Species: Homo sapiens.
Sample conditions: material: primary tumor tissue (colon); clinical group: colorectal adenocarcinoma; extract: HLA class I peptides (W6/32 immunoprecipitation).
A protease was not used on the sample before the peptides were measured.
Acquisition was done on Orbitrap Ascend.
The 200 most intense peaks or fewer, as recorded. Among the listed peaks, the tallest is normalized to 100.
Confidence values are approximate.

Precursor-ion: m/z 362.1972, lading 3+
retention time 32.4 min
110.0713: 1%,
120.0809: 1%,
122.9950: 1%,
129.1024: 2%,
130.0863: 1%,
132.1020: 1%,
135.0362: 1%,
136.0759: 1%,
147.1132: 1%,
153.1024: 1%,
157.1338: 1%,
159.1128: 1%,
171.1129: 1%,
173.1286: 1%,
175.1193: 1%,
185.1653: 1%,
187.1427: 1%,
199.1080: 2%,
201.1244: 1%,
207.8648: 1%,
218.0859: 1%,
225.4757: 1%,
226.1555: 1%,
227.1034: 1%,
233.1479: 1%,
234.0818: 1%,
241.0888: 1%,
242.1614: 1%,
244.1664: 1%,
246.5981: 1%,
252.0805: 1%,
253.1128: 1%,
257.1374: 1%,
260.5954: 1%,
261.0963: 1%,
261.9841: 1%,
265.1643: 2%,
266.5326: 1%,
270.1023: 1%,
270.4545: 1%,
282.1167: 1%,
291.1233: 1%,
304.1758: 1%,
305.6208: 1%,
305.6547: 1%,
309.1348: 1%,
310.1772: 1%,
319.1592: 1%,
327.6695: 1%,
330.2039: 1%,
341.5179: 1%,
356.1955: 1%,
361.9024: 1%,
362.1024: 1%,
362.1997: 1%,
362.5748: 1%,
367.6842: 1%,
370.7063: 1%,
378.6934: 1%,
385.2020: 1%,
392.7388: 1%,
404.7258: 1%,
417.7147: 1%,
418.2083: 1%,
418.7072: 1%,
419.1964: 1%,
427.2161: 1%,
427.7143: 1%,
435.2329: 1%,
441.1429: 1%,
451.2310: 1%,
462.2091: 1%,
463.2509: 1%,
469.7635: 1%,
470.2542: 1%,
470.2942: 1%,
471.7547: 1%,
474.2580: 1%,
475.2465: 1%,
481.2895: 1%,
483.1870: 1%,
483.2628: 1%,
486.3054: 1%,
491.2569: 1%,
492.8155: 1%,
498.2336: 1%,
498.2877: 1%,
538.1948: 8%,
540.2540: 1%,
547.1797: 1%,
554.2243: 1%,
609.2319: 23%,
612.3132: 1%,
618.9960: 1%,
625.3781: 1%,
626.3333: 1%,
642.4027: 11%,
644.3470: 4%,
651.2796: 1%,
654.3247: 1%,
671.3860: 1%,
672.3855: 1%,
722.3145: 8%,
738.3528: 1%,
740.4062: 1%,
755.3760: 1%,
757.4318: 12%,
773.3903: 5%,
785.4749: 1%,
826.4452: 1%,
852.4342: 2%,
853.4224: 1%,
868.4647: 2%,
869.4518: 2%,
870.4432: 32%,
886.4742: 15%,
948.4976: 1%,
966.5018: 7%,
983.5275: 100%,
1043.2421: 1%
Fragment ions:
- y1, 132.1020
- a2, 171.1129
- b2, 199.1080
- internal PE, 227.1034
- y2, 233.1479
- y3, 330.2039
- p-H2O 3+, 356.1955
- y6-NH3 2+, 370.7063
- b7-H2O 2+, 417.7147
- b7-NH3 2+, 418.2083
- b7-NH3 2+ isotope, 418.7072
- y8-H2O 2+, 483.2628
- y4, 486.3054
- internal PEDR, 498.2336
- y5-NH3, 625.3781
- y5, 642.4027
- b6-NH3, 738.3528
- y6-NH3, 740.4062
- b6, 755.3760
- y6, 757.4318
- b7, 852.4342
- y7-H2O, 868.4647
- y7-NH3, 869.4518
- y7, 886.4742
- y8-NH3, 966.5018
- y8, 983.5275
Ranked matches:
#1 TPEDRRPTL (prob. 99%)
Theoretical neutral mass: 1083.5673 Da
Error: +2.3 ppm
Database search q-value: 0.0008
Measured neutral mass: 1083.570 Da
Stretches of unproven order: none